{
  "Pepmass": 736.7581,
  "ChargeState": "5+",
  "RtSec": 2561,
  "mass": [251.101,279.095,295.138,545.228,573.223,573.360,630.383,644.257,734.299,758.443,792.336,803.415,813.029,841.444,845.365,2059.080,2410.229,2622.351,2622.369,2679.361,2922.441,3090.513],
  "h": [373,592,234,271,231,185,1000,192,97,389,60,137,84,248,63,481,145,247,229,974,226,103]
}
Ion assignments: 573.360 y5; 630.383 y6; 758.443 y7; 2059.080 y19; 803.415 y21+++; 2622.369 y23; 2679.361 y24; 2922.441 y26; 279.095 b2; 573.223 b4; 644.257 b5; 3090.513 y28-NH3; 251.101 a2; 295.138 FF internal
Plausible peptides:
* YDFFANNEGTLYWHSHDGLQKLDGIQGSIVVR	90%
Matched intensity: 81%
Cleavages seen: 11 of 31
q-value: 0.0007
Protein: Laccase BP76 (A0A0S3AND7)
Protein positions: 169-200

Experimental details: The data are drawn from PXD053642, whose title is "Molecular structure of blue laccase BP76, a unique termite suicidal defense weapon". In terms of species, the sample is from Neocapritermes taracua. The study determines the structure of the native blue laccase BP76 that termite workers store externally for suicidal colony defence. A single LC-MS/MS run of digested purified protein was used to characterise the modification product of a K189–C292 crosslink and to confirm suspected sequence mutations. Experimental condition: material: purified blue laccase BP76 protein; extract: LysC and trypsin digest. The digest was prepared with trypsin. Which instrument? timsTOF SCP.